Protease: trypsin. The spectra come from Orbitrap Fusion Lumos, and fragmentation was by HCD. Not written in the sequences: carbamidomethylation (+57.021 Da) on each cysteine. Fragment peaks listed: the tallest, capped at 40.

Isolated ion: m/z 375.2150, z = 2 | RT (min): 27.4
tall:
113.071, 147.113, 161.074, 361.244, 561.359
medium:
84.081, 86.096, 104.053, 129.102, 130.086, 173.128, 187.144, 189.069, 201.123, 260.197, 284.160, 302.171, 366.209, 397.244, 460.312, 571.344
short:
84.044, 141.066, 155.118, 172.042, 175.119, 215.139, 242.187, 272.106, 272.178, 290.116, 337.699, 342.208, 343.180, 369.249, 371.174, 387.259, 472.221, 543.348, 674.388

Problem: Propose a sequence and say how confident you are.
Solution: GMTVTIK - very high

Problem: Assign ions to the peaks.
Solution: 147.113 y1 +K; 260.197 y2 +I; 361.244 y3 +T; 460.312 y4 +V; 561.359 y5 +T; 189.069 b2 +GM; 290.116 b3 +T; 129.102 y1-H2O; 130.086 y1-NH3; 242.187 y2-H2O; 543.348 y5-H2O; 272.178 y5-H2O^2+; 674.388 y6-H2O; 337.699 y6-H2O^2+; 272.106 b3-H2O; 371.174 b4-H2O; 472.221 b5-H2O; 161.074 a2; 366.209 parent-H2O^2+; 173.128 int TV-CO; 187.144 int TI-CO; 201.123 int TV; 215.139 int TI; 284.160 int TVT-H2O; 302.171 int TVT; 84.081 imm K-NH3; 86.096 imm L/I; 104.053 imm M